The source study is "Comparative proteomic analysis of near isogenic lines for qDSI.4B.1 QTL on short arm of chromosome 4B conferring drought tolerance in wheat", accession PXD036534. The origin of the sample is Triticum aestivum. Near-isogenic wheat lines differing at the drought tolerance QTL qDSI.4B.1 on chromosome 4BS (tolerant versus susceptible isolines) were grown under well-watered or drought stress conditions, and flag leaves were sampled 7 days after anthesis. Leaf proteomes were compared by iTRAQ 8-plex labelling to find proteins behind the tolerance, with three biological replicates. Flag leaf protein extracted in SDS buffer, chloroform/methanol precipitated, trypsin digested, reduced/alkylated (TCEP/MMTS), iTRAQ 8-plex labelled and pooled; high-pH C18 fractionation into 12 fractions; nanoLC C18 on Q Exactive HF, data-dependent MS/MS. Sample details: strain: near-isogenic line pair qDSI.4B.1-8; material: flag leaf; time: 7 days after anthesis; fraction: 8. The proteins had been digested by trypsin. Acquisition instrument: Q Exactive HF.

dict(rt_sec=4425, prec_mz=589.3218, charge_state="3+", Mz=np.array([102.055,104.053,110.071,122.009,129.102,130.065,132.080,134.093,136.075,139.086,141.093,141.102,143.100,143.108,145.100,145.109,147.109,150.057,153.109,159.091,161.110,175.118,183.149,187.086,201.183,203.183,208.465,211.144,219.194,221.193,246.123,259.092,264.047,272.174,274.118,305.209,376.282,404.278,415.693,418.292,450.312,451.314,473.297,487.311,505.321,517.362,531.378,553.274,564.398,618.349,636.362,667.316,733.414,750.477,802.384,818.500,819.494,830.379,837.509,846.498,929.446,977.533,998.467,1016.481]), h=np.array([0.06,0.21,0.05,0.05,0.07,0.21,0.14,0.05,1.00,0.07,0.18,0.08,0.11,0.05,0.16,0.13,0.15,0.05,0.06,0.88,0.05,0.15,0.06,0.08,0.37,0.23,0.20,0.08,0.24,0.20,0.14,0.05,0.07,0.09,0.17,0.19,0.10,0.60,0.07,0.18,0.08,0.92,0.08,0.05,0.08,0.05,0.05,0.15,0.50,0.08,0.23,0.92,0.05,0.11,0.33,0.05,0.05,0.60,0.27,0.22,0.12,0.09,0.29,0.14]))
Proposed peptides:
- (+304.21)-VC(+45.99)NYVSWIK(+304.21), probability 0.99
PTMs: an iTRAQ 8-plex tag on the N-terminus, methylthio (MMTS) blocking on C2 and an iTRAQ 8-plex tag on K9
Elemental formula: C67[13C]14H128N18[15N]2O19S2
Theoretical neutral mass: 1764.9516 Da
Error: -4.6 ppm
Cleavages seen: 8 of 8
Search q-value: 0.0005
From protein: Serine protease 1 (PRSS1, P00760)
Taxon: Bos taurus
Stretches of unproven order: none
Ions assigned: 136.075 [imm(Y)] | 667.316 [b3] | 451.314 [y1] | 159.091 [imm(W)] | 404.278 [b1] | 830.379 [b4] | 564.398 [y2] | 802.384 [a4] | 998.467 [b6-18] | 837.509 [y4] | 305.209 [intact tag] | 274.118 [int SW] | 553.274 [b2] | 1016.481 [b6] | 246.123 [int SW-28] | 929.446 [b5] | 750.477 [y3] | 376.282 [a1] | 264.047 [int C(+45.99)N] | 819.494 [y4-18]